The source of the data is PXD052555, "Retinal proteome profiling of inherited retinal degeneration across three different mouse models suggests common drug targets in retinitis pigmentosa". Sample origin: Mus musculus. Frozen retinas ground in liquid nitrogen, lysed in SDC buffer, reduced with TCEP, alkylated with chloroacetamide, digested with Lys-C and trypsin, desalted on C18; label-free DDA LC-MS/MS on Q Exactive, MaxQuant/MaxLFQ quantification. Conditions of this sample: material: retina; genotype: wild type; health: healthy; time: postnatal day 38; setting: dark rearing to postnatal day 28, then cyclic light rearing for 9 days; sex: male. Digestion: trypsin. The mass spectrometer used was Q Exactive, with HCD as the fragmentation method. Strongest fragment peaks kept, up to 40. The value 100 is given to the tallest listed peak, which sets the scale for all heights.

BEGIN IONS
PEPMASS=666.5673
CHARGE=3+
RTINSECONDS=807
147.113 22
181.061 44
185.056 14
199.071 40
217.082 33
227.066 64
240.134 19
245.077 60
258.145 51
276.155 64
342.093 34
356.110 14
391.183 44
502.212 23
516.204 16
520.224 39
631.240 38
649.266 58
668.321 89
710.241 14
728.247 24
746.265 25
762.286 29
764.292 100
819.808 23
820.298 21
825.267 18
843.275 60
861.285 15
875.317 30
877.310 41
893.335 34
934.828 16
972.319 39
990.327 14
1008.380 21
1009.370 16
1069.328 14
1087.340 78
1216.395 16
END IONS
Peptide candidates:
1. EDDDDRDEDEDEEDEK (prob. 99%)
Chemical formula: C74H108N20O45
Theoretical neutral mass: 1996.6777 Da
Error: +1.2 ppm
Cleavages seen: 14 of 15
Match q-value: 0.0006
Species: Mus musculus
Assigned peaks:
y1: 147.113
y2: 276.155
y3: 391.183
y4: 520.224
y5: 649.266
y6: 764.292
y7: 893.335
y12^2: 762.286
y13^2: 819.808
y14^2: 877.310
y15^2: 934.828
b2: 245.077
b6: 746.265
b7: 861.285
b8: 990.327
y2-18: 258.145
y4-18: 502.212
y7-18: 875.317
b2-18: 227.066
b3-18: 342.093
b6-18: 728.247
b7-18: 843.275
b8-18: 972.319
b9-18: 1087.340
b10-18: 1216.395
a2: 217.082
DRDE internal: 516.204